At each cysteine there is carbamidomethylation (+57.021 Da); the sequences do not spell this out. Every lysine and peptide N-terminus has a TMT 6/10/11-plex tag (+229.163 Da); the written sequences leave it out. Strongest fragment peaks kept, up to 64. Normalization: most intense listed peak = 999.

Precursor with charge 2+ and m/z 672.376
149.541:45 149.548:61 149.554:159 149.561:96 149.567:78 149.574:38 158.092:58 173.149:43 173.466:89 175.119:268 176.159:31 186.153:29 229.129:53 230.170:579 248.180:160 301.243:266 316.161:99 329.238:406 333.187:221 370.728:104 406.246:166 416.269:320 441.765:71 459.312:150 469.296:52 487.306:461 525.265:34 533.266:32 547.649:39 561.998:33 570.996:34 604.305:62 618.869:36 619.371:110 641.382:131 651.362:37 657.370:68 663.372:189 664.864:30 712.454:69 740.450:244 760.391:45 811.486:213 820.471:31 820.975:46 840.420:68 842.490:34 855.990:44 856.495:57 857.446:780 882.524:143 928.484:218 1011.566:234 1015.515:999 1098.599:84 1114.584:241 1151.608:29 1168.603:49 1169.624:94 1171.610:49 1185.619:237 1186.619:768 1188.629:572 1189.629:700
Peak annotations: y1 +R at 175.119; y3 +SA at 333.187; y5 +AE at 533.266; y6 +A at 604.305; y8 +GV at 760.391; y9 +P at 857.446; y10 +A at 928.484; y11 +S at 1015.515; b1 +V at 329.238; b2 +S at 416.269; b3 +A at 487.306; b5 +PG at 641.382; b6 +V at 740.450; b7 +A at 811.486; b8 +A at 882.524; b9 +E at 1011.566; b10 +S at 1098.599; b11 +A at 1169.624; y1-NH3 at 158.092; y2-NH3 at 229.129; y3-NH3 at 316.161; y9-NH3 at 840.420; b3-H2O at 469.296; a1 at 301.243; a3 at 459.312; a6 at 712.454; precursor-H2O 2+ at 663.372; internal PGVAAE at 525.265; cleaved tag at 230.170
Proposed peptide: VSAPGVAAESAR
Confidence in the match: very high, 99%
PTMs: only the fixed ones; Intensity explained: 60%; Cleavages seen: 11 of 11; Protein match: Uncharacterized protein (CTHT_0051490, G0SDE4); Protein positions: 138-149; Species: Chaetomium thermophilum; Observed mass: 1342.737 Da; Residues whose order the peaks leave open: none

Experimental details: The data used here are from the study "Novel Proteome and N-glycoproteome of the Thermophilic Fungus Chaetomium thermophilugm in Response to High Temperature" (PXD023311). In terms of species, the sample is from Thermochaetoides thermophila. Sample conditions: strain: CGMCC 3.17990; material: mycelium; medium: CCM medium; time: 3 days growth; temperature: 30, 50 and 55 °C mixed in one TMT set; fraction: 18. Proteolytic enzyme: trypsin. Fragmentation by HCD; spectra measured on Q Exactive Plus.